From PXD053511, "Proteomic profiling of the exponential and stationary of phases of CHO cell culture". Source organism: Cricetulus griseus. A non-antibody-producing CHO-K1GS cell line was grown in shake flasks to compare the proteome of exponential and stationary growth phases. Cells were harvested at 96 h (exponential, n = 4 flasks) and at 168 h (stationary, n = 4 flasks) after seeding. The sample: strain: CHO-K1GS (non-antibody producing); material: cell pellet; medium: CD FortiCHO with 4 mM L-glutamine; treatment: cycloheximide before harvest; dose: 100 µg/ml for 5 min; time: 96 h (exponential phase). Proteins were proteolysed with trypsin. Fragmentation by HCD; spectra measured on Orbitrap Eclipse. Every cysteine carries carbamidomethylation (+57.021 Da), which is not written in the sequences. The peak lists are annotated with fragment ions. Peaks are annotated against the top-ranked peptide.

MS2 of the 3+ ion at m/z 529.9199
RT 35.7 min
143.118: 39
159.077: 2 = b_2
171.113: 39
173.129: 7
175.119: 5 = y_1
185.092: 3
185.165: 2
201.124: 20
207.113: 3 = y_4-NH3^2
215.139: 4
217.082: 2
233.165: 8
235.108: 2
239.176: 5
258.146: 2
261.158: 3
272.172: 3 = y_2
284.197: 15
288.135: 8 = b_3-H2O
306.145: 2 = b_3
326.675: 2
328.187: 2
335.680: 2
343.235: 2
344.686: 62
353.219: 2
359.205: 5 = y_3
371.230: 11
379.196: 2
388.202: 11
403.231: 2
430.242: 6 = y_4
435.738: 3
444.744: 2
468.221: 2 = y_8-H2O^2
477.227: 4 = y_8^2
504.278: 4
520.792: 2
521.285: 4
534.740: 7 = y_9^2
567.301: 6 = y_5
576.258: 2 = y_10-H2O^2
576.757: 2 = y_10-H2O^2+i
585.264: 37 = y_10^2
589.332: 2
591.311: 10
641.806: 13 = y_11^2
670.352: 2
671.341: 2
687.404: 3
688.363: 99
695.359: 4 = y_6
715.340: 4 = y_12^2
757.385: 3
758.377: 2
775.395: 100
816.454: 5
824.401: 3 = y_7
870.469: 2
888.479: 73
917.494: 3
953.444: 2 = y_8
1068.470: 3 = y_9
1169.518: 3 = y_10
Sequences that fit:
1. ASFITDEEQHASPR 0.99
Modified residues: none
Theoretical neutral mass: 1586.7325 Da
Intensity explained: 18%
Bonds covered: 12 of 13
Precursor neutral mass: 1586.738 Da